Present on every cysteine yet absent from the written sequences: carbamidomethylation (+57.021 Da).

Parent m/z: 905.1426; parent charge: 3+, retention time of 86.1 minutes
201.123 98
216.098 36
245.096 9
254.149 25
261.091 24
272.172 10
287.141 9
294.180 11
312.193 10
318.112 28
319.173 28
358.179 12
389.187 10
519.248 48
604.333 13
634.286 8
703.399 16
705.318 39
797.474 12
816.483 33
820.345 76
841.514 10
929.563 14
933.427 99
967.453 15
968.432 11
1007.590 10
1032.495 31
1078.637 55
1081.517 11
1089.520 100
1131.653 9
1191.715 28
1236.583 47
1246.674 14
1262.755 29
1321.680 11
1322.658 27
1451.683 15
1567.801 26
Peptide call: ATVAGIRQPLALASQFGVIDADAESGR
How sure: good
Mods: none
Theoretical neutral mass: 2712.4195 Da
Intensity explained: 71%
Bonds covered: 15 of 26
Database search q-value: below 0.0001
Protein match: Glucose-1-phosphate adenylyltransferase (glgC, A0ACD4BAA2)
Measured neutral mass: 2712.406 Da
Explained peaks:
ion	m/z
y3	319.17
y5	519.25
y6	634.29
y7	705.32
y8	820.35
y9	933.43
y10	1032.50
y11	1089.52
y12	1236.58
y14	1451.68
y26++	1321.68
b8	797.47
b10	1007.59
b11	1078.64
b12	1191.72
b13	1262.76
y4-NH3++	216.10
b3-H2O	254.15
TV internal	201.12

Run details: The material is from Microbacterium sp. Experimental condition: strain: HG3. The peptides result from digestion with trypsin. The instrument used was Q Exactive HF.